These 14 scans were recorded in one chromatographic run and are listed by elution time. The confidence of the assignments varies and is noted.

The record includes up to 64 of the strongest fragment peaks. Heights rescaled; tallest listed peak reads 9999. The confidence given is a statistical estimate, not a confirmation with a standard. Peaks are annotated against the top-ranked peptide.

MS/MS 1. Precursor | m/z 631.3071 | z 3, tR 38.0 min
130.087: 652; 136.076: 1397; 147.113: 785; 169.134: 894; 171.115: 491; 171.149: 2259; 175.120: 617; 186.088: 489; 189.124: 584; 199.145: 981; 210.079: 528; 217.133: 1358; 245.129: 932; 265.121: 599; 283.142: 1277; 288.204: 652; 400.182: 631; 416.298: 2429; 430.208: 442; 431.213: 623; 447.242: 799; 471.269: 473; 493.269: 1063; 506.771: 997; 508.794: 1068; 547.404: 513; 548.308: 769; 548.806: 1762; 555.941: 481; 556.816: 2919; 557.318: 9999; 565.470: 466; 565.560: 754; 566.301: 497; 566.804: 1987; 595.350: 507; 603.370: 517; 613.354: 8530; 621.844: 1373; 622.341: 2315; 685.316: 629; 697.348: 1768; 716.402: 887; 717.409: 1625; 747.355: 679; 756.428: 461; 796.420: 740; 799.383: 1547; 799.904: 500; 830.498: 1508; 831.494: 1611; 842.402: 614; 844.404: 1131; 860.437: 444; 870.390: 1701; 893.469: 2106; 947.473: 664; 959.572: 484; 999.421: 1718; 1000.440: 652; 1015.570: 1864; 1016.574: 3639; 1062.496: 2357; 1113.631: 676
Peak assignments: nothing assigned
Suggested sequence: unidentified

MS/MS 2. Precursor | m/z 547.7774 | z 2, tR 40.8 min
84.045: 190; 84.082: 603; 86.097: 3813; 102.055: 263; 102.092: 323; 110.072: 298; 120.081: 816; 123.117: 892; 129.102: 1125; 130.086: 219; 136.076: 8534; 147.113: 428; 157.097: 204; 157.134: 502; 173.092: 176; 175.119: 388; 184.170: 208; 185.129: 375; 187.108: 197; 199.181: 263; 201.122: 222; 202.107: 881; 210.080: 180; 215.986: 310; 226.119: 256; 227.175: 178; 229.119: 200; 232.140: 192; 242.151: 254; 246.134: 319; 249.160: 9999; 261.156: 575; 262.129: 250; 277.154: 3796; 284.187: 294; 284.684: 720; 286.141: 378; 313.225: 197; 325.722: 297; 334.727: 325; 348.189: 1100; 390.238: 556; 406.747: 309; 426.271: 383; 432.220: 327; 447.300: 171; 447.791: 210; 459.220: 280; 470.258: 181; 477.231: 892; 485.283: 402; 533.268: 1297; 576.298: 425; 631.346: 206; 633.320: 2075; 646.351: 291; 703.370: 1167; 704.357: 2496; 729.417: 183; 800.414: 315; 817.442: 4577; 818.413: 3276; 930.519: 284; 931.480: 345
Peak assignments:
mz,ion
175.119,y1
432.220,y3
533.268,y4
646.351,y5
703.370,y6
931.480,y8
277.154,b2
249.160,a2
173.092,TA internal
201.122,LD-CO internal
229.119,LD internal
286.141,LDG internal
86.097,imm. L/I
136.076,imm. Y
Suggested sequence: YLDGLTAE[Carbamidomethyl]R [likely, 70%]

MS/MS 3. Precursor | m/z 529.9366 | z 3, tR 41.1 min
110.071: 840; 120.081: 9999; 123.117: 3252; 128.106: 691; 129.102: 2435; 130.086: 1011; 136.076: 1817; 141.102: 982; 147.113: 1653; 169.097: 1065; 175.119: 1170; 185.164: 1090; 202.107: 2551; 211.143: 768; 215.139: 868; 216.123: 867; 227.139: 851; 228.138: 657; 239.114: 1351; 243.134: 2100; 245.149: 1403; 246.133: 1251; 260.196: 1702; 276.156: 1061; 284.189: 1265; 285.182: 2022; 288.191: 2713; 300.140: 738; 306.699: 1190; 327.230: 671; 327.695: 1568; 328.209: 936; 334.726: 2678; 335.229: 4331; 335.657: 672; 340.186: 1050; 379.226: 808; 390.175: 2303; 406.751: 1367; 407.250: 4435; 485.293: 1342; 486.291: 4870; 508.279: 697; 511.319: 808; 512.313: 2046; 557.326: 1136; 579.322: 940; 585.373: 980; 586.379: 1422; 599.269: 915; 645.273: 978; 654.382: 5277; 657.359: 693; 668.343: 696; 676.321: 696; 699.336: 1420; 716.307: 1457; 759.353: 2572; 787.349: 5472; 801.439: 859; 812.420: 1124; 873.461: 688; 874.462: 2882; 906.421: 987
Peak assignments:
mz,ion
147.113,y1
276.156,y2
486.291,y4
557.326,y5
654.382,y6
327.695,y6++
801.439,y7
645.273,b5
716.307,b6
787.349,b7
129.102,y1-H2O
130.086,y1-NH3
759.353,a7
340.186,PIE internal
508.279,PAPIE internal
120.081,imm. F
Suggested sequence: C[Carbamidomethyl]RVNS[Formyl]AAFPAPIEK [toss-up, 50%]; else [Formyl]-C[Carbamidomethyl]RVNSAAFPAPIEK [long shot, 25%]
The doubt is over which residue is modified.

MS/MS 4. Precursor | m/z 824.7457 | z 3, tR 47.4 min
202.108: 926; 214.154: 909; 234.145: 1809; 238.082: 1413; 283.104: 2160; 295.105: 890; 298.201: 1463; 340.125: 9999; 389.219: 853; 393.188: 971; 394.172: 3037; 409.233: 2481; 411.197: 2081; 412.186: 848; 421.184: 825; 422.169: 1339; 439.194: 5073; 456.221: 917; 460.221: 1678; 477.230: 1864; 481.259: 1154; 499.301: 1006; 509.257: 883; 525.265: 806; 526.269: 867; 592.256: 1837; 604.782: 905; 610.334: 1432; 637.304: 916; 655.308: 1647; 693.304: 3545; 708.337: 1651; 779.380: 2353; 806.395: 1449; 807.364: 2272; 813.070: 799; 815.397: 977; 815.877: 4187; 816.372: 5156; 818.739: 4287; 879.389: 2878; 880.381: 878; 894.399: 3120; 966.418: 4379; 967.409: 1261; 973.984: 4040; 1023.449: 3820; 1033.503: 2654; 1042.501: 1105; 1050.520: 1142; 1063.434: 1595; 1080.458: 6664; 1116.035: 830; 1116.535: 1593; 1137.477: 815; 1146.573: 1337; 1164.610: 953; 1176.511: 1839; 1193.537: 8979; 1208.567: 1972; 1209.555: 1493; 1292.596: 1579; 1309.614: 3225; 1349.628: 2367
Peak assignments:
mz,ion
637.304,y5
708.337,y6
779.380,y7
894.399,y8
1023.449,y9
1208.567,y11
604.782,y11++
1309.614,y12
655.308,y12++
973.984,y17++
1042.501,y18++
1116.035,y19++
389.219,b3
526.269,b4
1050.520,b8
439.194,y8-NH3++
1292.596,y12-NH3
509.257,b4-NH3
460.221,b7-H2O++
1033.503,b8-NH3
1146.573,b9-NH3
214.154,a2
818.739,p-H2O+++
421.184,HPE[Carbamidomethyl] internal
525.265,PE[Carbamidomethyl]QL internal
1116.535,y19++ iso1
Suggested sequence: QLFHPE[Carbamidomethyl]QLITGKEDAANNYAR [likely, 70%]

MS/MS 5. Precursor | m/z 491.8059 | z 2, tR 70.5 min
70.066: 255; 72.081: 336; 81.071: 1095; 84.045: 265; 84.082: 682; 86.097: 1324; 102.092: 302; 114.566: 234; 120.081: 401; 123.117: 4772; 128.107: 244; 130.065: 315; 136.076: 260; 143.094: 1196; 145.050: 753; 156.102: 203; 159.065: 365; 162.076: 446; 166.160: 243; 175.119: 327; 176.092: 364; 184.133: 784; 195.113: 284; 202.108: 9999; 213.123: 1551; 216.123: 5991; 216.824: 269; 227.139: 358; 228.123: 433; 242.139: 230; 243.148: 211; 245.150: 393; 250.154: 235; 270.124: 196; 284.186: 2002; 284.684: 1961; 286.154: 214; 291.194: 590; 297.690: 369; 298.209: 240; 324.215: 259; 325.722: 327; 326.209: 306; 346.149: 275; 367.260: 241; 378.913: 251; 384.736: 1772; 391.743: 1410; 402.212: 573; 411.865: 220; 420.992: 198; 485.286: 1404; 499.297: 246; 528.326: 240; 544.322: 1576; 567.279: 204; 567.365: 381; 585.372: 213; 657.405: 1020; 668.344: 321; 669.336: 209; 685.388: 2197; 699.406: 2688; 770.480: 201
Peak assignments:
mz,ion
175.119,y1
544.322,y5
657.405,y6
156.102,b1
213.123,b2
326.209,b3
195.113,b2-H2O
128.107,a1
72.081,imm. V
86.097,imm. L/I
Suggested sequence: [Acetyl]-LGIIGVVNR [toss-up, 40%]

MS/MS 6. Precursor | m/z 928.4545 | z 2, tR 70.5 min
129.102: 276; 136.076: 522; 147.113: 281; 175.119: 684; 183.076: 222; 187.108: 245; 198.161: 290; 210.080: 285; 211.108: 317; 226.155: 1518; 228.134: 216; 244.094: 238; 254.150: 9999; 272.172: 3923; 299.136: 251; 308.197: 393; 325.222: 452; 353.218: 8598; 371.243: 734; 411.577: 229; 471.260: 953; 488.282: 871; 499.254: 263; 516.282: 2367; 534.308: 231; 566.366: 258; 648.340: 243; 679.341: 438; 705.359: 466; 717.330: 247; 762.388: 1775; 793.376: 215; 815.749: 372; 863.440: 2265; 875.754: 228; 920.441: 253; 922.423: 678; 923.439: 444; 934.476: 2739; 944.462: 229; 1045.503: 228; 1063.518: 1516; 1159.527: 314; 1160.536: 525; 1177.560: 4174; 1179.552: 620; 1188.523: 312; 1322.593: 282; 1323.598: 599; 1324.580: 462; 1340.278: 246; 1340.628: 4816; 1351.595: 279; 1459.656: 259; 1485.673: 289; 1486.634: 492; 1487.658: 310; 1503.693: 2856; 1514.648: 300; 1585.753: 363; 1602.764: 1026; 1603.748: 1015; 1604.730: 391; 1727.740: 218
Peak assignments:
mz,ion
175.119,y1
272.172,y2
371.243,y3
534.308,y4
648.340,y5
705.359,y6
762.388,y7
863.440,y8
934.476,y9
1063.518,y10
1177.560,y11
1340.628,y12
1503.693,y13
1602.764,y14
254.150,b2
353.218,b3
516.282,b4
679.341,b5
793.376,b6
922.423,b7
1322.593,b12
1485.673,b13
1045.503,y10-H2O
1159.527,y11-H2O
1160.536,y11-NH3
1323.598,y12-NH3
1486.634,y13-NH3
1585.753,y14-NH3
499.254,b4-NH3
226.155,a2
325.222,a3
244.094,NE internal
136.076,imm. Y
Suggested sequence: [Delta:H(2)C(2)]-INVYYNEATGGNYVPR [very likely, 85%]

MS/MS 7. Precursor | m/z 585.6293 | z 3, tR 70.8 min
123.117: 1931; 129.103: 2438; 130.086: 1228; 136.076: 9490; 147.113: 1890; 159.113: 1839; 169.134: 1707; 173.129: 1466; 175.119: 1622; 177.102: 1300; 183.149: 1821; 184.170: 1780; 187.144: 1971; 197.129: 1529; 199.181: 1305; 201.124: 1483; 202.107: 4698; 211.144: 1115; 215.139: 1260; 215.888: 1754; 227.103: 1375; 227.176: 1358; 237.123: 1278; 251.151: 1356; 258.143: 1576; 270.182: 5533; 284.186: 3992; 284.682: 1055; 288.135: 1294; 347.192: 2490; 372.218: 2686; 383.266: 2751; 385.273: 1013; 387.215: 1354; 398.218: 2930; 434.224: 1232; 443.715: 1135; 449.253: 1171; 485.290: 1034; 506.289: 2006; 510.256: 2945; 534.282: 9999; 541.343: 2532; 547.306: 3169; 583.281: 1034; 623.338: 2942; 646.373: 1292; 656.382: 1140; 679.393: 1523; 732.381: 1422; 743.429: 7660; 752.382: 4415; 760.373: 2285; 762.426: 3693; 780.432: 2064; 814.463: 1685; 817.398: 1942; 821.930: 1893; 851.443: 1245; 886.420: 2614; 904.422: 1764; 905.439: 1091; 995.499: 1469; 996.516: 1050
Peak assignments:
mz,ion
147.113,y1
347.192,y3
510.256,y4
623.338,y5
752.382,y6
851.443,y7
995.499,y9
387.215,b3
534.282,b4
760.373,b6
817.398,b7
904.422,b8
129.103,y1-H2O
130.086,y1-NH3
258.143,y2-H2O
886.420,b8-H2O
443.715,b8-H2O++
506.289,a4
732.381,a6
136.076,imm. Y
Suggested sequence: [Delta:H(2)C(2)]-RFGFPEGSVELYAEK [likely, 80%]

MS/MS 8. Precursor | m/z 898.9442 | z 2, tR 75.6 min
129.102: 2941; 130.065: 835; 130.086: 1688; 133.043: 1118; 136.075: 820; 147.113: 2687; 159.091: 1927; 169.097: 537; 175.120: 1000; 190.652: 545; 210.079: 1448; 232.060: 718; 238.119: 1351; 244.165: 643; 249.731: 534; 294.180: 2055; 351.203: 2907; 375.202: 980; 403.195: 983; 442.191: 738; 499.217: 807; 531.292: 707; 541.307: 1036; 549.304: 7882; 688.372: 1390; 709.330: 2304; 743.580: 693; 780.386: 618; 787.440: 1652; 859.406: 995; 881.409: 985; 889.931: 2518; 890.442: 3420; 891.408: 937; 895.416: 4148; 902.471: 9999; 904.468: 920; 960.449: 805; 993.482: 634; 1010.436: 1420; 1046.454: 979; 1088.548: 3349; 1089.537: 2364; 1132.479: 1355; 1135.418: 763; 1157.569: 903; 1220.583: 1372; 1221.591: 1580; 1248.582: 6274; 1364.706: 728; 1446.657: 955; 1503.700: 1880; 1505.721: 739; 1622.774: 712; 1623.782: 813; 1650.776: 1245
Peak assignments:
mz,ion
147.113,y1
294.180,y2
351.203,y3
549.304,y5
709.330,y6
895.416,y7
1010.436,y8
541.307,b4
688.372,b5
787.440,b6
902.471,b7
1088.548,b8
1248.582,b9
1503.700,b12
1650.776,b13
129.102,y1-H2O
130.086,y1-NH3
531.292,y5-H2O
1220.583,a9
1622.774,a13
889.931,p-H2O++
375.202,QFV internal
403.195,PTGF internal
133.043,imm. C(cam)
159.091,imm. W
1221.591,a9 iso1
1623.782,a13 iso1
Suggested sequence: [Acetyl]-RTIQFVDWC[Carbamidomethyl]PTGFK [likely, 65%]

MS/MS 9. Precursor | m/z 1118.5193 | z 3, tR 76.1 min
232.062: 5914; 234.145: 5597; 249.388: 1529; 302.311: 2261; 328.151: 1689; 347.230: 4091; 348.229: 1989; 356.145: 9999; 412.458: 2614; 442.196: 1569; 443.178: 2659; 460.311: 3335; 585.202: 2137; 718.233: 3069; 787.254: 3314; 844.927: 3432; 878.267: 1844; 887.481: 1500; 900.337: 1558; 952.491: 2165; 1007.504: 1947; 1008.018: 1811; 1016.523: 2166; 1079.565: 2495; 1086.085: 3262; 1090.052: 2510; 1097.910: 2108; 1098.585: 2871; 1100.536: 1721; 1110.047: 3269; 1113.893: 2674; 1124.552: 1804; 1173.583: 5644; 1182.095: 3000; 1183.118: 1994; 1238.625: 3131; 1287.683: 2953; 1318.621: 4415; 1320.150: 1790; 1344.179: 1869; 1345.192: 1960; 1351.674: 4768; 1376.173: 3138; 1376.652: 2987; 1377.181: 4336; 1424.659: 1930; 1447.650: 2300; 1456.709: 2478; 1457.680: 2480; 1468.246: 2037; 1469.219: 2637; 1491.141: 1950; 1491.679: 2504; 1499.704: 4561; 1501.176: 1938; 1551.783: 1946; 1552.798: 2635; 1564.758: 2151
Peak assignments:
mz,ion
234.145,y2
347.230,y3
460.311,y4
1079.565,y11
1351.674,y15
1551.783,y17
844.927,y18++
1182.095,y24++
1238.625,y25++
1376.173,y27++
1499.704,y29++
356.145,b3
443.178,b4
718.233,b6
878.267,b7
1447.650,b28++
1287.683,y15-CH4SO
1007.504,y21-NH3++
1173.583,y24-NH3++
1344.179,y27-CH4SO++
585.202,b5-H2O
328.151,a3
1552.798,y17 iso1
Suggested sequence: [Delta:H(2)C(2)]-EAESC[Carbamidomethyl]DC[Carbamidomethyl]LQGFQLTHSLGGGTGSGM[Oxidation]GTLLISK [toss-up, 40%]

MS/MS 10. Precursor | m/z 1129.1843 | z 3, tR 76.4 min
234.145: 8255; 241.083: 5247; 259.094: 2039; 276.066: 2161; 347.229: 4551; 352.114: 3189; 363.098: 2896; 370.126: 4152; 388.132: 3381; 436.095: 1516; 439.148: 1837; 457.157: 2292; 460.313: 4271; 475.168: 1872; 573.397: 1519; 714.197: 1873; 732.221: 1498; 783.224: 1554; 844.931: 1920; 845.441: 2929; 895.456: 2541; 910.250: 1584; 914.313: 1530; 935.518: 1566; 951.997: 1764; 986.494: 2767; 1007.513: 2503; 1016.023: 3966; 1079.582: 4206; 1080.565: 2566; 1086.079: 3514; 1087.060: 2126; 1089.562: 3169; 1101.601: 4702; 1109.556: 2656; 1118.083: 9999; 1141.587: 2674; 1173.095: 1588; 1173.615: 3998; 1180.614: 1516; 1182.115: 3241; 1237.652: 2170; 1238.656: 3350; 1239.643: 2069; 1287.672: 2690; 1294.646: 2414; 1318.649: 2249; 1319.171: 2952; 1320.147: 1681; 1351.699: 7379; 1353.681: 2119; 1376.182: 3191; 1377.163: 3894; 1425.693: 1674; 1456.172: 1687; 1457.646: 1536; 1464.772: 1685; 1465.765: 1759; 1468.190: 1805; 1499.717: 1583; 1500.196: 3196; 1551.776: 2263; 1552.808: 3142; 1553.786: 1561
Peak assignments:
mz,ion
234.145,y2
347.229,y3
460.313,y4
573.397,y5
935.518,y9
1079.582,y11
1180.614,y12
1237.652,y13
1294.646,y14
1351.699,y15
1464.772,y16
1551.776,y17
844.931,y18++
895.456,y19++
951.997,y20++
1016.023,y21++
1089.562,y22++
1118.083,y23++
1182.115,y24++
1238.656,y25++
1318.649,y26++
1376.182,y27++
1456.172,y28++
1499.717,y29++
259.094,b2
388.132,b3
475.168,b4
910.250,b7
1007.513,y21-NH3++
1080.565,y22-H2O++
1086.079,y23-CH4SO++
1109.556,y23-NH3++
1173.095,y24-H2O++
241.083,b2-H2O
370.126,b3-H2O
457.157,b4-H2O
732.221,b6-H2O
276.066,C[Carbamidomethyl]D internal
363.098,SC[Carbamidomethyl]D internal
436.095,C[Carbamidomethyl]DC[Carbamidomethyl] internal
1465.765,y16 iso1
Suggested sequence: [Acetyl]-ESESC[Carbamidomethyl]DC[Carbamidomethyl]LQGFQLTHSLGGGTGSGM[Oxidation]GTLLISK [very likely, 85%]

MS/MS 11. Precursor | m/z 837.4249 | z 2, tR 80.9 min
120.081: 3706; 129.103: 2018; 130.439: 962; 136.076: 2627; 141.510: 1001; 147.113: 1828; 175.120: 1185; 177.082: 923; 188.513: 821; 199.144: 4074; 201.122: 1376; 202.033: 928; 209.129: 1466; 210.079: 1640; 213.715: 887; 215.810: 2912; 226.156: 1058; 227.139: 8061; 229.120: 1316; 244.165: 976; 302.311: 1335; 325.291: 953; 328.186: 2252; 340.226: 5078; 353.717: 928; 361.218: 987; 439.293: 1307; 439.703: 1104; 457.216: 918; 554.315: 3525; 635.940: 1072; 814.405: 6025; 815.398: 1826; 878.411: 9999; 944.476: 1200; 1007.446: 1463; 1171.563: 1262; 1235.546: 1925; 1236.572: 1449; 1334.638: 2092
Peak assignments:
mz,ion
175.120,y1
361.218,y3
878.411,y8
439.703,y8++
1007.446,y9
1235.546,y11
1334.638,y12
227.139,b2
340.226,b3
439.293,b4
554.315,b5
814.405,y8-CH4SO
1171.563,y11-CH4SO
209.129,b2-H2O
199.144,a2
201.122,DL-CO internal
229.120,DL internal
328.186,LVD internal
Suggested sequence: [Acetyl]-AILVDLEPGTM[Oxidation]DSVR [toss-up, 60%]; else [Acetyl]-AILVDLEP[Oxidation]GTMDSVR [long shot, 25%]
The doubt is over which residue is modified.

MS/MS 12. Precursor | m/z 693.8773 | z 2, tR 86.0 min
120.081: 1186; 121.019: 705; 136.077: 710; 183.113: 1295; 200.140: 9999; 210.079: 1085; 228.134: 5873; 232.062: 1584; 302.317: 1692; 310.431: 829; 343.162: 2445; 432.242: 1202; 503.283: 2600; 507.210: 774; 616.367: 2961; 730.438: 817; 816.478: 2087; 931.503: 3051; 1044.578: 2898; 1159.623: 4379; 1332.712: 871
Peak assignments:
mz,ion
432.242,y3
503.283,y4
616.367,y5
816.478,y7
931.503,y8
1159.623,y10
228.134,b2
343.162,b3
200.140,a2
Suggested sequence: NLDLDSIIAE[Carbamidomethyl]VK [likely, 70%]

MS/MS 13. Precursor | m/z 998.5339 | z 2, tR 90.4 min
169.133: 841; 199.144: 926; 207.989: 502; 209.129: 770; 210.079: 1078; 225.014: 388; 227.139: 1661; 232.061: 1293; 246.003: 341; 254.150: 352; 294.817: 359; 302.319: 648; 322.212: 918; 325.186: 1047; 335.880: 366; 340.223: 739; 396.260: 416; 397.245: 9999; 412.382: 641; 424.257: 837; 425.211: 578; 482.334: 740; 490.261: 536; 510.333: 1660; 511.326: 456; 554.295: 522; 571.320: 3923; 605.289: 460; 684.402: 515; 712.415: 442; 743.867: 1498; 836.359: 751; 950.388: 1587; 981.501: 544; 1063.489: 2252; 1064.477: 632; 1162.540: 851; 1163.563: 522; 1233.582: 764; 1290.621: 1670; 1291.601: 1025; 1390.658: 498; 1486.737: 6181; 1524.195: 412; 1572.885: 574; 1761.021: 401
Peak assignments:
mz,ion
490.261,y5
605.289,y6
836.359,y8
950.388,y9
1063.489,y10
1162.540,y11
1233.582,y12
1290.621,y13
1486.737,y15
743.867,y15++
227.139,b2
340.223,b3
397.245,b4
510.333,b5
209.129,b2-H2O
322.212,b3-H2O
199.144,a2
482.334,a5
254.150,PVG internal
325.186,PVGA internal
424.257,PVGAV internal
Suggested sequence: [Delta:H(2)C(2)]-ISLGLPVGAVINC[Carbamidomethyl]ADNTGAK [very likely, 85%]

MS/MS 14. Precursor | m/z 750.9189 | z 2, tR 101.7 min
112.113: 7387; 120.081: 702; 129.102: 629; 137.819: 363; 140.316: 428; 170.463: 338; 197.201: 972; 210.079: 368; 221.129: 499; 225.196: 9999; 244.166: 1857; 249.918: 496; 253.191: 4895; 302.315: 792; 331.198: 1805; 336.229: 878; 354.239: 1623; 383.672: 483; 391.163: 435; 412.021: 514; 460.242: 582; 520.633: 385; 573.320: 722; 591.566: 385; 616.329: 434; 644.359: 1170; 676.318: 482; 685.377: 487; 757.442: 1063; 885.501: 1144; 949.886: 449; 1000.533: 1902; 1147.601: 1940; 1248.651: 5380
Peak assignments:
mz,ion
244.166,y2
331.198,y3
460.242,y4
573.320,y5
644.359,y6
757.442,y7
885.501,y8
1000.533,y9
1147.601,y10
1248.651,y11
253.191,b2
354.239,b3
616.329,b5
129.102,y1-H2O
336.229,b3-H2O
112.113,a1
225.196,a2
391.163,FDQ internal
120.081,imm. F
Suggested sequence: [Delta:H(2)C(2)]-ILTFDQLALESPK [likely, 80%]

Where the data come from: The sample under study is from Mus musculus. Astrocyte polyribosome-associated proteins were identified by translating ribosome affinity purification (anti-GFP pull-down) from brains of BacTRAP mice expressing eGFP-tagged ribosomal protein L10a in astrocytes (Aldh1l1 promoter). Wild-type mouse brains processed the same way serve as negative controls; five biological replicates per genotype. Protease: trypsin. Spectra from Q Exactive HF, fragmentation method HCD.